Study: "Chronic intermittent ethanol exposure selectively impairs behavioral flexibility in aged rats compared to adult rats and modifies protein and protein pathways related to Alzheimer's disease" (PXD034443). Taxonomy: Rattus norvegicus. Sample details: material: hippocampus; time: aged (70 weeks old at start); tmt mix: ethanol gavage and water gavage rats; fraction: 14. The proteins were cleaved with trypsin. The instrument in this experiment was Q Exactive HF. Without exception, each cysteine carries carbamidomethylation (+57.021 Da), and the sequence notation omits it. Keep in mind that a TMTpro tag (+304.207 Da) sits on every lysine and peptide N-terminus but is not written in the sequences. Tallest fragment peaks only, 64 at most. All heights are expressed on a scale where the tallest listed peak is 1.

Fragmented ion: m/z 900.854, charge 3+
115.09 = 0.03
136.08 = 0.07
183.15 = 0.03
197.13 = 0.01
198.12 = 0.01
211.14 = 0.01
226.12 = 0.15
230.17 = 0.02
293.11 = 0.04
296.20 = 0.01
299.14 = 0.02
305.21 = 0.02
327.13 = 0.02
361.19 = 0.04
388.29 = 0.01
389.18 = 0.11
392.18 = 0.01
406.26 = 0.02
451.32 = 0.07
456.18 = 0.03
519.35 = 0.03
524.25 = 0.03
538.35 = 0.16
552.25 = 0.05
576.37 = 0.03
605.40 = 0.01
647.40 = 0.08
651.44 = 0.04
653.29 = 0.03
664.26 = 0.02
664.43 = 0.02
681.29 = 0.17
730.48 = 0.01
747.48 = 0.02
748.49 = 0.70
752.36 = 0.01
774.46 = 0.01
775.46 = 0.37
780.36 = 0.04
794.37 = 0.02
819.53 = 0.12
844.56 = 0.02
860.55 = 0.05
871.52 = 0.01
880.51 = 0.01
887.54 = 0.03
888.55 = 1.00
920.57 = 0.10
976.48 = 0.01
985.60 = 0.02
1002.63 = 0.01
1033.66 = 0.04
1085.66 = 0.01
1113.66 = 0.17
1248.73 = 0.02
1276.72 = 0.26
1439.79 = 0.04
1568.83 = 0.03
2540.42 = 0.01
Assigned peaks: {"b6": 888.55, "y4": 748.49, "b5": 775.46, "b9": 1276.72, "b8": 1113.66, "int PQYYE": 681.29, "y2": 538.35, "int PQ": 226.12, "y5": 819.53, "int PQY": 389.18, "y6": 920.57, "b4": 647.40, "y1": 451.32, "Y immonium": 136.08, "int PQYY": 552.25, "a6": 860.55, "y7": 1033.66, "int PQYYEV": 780.36, "b10": 1439.79, "y3": 651.44, "int YE": 293.11, "int YYE": 456.18, "b3": 576.37, "b11": 1568.83, "int LP-CO": 183.15, "b2": 519.35, "int YY-CO": 299.14, "int YY": 327.13, "a9": 1248.73, "b1": 406.26, "b7": 985.60, "cleaved tag": 305.21, "b6-NH3": 871.52, "int YEV": 392.18, "int PQ-CO": 198.12, "y4-H2O": 730.48, "int LP": 211.14, "a8": 1085.66}
Candidates:
* TLGAQLPQYYEVLTAPISK, 99%
PTMs: only the fixed ones | Chemical formula: C113[13C]14H204N24[15N]4O35 | Bond coverage: 18 of 18 | Species: Rattus norvegicus